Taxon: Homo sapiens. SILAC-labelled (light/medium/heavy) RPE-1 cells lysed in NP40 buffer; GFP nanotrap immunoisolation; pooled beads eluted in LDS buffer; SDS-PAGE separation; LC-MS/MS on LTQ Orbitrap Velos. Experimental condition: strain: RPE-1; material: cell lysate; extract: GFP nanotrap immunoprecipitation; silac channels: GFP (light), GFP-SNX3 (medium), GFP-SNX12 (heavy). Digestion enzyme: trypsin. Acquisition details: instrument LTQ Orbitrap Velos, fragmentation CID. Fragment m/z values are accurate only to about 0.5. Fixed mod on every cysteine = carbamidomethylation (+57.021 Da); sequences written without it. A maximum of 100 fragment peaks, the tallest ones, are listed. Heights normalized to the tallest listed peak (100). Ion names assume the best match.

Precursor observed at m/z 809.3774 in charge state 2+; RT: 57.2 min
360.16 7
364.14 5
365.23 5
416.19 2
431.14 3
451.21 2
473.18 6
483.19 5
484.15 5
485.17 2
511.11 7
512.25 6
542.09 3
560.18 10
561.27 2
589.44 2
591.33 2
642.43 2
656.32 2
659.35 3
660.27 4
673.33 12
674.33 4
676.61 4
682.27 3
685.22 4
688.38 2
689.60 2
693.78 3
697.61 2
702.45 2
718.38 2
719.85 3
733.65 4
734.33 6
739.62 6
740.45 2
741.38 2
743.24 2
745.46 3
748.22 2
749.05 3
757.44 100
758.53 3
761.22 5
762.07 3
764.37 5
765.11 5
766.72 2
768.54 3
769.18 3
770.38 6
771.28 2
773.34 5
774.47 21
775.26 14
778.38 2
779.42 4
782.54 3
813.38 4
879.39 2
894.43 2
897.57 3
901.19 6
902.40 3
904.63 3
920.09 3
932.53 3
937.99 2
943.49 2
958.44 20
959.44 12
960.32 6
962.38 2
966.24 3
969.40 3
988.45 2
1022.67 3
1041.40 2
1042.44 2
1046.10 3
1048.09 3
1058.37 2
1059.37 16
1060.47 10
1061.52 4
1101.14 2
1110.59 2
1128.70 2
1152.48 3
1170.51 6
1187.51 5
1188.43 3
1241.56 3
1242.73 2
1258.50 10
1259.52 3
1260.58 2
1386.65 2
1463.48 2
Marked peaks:
mz,ion
416.19,y3
473.18,y4
560.18,y5
673.33,y6
958.44,y9
1059.37,y10
1187.51,y11
1258.50,y12
1386.65,y13
360.16,b3
431.14,b4
660.27,b6
1058.37,b10
1463.48,b14
770.38,y7-18
1170.51,y11-17
1241.56,y12-17
813.38,b8-17
561.27,y5 13C
674.33,y6 13C
959.44,y9 13C
1060.47,y10 13C
1188.43,y11 13C
1242.73,y12-17 13C
1259.52,y12 13C
Possible identities:
  CAQAQTGIDLSGCTK[+8.0142] (99%)
Molecular formula: C57[13C]6H108N18[15N]2O25S2 | Share of listed intensity explained: 30% | Backbone bonds with an ion: 10 of 14 | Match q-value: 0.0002 | Source protein: Cell cycle and apoptosis regulator protein 2 (CCAR2, Q8N163) | Residues: 387-401 | Organism: Homo sapiens